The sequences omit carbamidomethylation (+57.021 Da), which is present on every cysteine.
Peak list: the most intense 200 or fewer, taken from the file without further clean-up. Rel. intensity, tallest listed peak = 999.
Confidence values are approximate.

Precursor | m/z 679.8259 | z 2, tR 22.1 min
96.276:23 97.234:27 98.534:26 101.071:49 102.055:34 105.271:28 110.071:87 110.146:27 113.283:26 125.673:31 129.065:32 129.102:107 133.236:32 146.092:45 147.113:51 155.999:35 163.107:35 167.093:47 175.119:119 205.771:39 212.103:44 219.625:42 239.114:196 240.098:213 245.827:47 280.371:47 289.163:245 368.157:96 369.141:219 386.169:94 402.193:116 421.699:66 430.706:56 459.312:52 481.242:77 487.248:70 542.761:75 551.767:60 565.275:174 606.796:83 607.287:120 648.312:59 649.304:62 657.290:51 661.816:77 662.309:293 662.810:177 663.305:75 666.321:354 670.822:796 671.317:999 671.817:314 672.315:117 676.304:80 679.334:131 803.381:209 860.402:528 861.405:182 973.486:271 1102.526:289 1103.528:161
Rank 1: QQELGHTFENR
Confidence: 99%
Molecular formula: C57H87N19O20
Theoretical neutral mass: 1357.6375 Da
Error: -0.2 ppm
Bond coverage: 8 of 10
Protein's organism: Prevotella intermedia
Precursor neutral mass: 1357.637 Da
Order not shown by the fragments: F8-E9
Peak assignments:
101.071	a1
102.055	E immonium
110.071	H immonium
175.119	y1
239.114	b2-H2O
240.098	b2-NH3
289.163	y2
368.157	b3-H2O
369.141	b3-NH3
386.169	b3
402.193	y6 2+
421.699	y7-H2O 2+
430.706	y7 2+
481.242	b4-H2O
487.248	y8 2+
542.761	y9-H2O 2+
551.767	y9 2+
565.275	y4
606.796	y10-H2O 2+
607.287	y10-NH3 2+
648.312	y5-H2O
649.304	y5-NH3
666.321	y5
670.822	p-H2O 2+
671.317	p-NH3 2+
671.817	p-NH3 2+ isotope
672.315	p-NH3 2+ 2nd isotope
676.304	b6-NH3
803.381	y6
860.402	y7
861.405	y7 isotope
973.486	y8
1102.526	y9
1103.528	y9 isotope

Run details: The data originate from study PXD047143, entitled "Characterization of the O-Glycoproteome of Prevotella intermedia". Sample origin: Prevotella intermedia ATCC 25611 = DSM 20706. Sample conditions: strain: ATCC 25611. Enzyme: trypsin. Tandem mass spectra were obtained on Orbitrap Fusion Lumos.